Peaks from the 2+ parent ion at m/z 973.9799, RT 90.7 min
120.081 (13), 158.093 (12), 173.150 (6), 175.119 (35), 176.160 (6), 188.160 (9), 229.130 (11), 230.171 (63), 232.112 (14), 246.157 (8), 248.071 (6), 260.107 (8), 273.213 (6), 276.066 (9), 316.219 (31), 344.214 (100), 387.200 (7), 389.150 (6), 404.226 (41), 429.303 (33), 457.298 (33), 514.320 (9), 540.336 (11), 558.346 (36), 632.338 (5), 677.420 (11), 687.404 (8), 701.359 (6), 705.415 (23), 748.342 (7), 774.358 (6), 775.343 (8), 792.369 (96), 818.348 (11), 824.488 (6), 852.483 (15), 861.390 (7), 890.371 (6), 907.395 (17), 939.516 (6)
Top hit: (+229.16)-NITFFSTN(+0.98)C(+57.02)VEGTAR
Confidence in the match: 99%
Molecular formula: C81[13C]4H132N21[15N]O28S
Calculated monoisotopic mass: 1945.9407 Da
Mass error: +2.4 ppm
Matched intensity: 91%
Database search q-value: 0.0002
Protein: Sodium/potassium-transporting ATPase subunit alpha-3 (Atp1a3, Q6PIC6)
Location: 231-245
Measured neutral mass: 1945.945 Da
Order not shown by the fragments: V10-E11, G12-T13
Assignments: 344.214 (b1) | 792.369 (y7) | 230.171 (whole tag) | 404.226 (y4) | 558.346 (b3) | 175.119 (y1) | 457.298 (b2) | 429.303 (a2) | 316.219 (a1) | 705.415 (b4) | 907.395 (y8) | 852.483 (b5) | 232.112 (int C(+57.02)V-CO) | 120.081 (imm(F)) | 158.093 (y1-NH3) | 229.130 (y2-NH3) | 540.336 (b3-H2O) | 677.420 (a4) | 276.066 (int N(+0.98)C(+57.02)) | 260.107 (int C(+57.02)V) | 687.404 (b4-H2O) | 246.157 (y2) | 775.343 (y7-NH3) | 387.200 (y4-NH3) | 890.371 (y8-NH3) | 939.516 (b6) | 389.150 (int C(+57.02)VE) | 248.071 (int N(+0.98)C(+57.02)-CO) | 824.488 (a5) | 774.358 (y7-H2O) | 632.338 (y6)

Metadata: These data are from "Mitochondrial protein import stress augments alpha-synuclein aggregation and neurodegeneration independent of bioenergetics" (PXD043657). Sample: Mus musculus. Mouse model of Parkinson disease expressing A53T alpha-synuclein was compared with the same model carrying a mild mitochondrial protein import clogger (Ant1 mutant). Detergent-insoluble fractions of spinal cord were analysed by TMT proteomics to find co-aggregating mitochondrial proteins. Recorded for this sample: material: spinal cord, Triton X-100 insoluble fraction; extract: 0.5% Triton X-100 insoluble fraction. Proteolysis was carried out with trypsin. MS used: Orbitrap Fusion Lumos.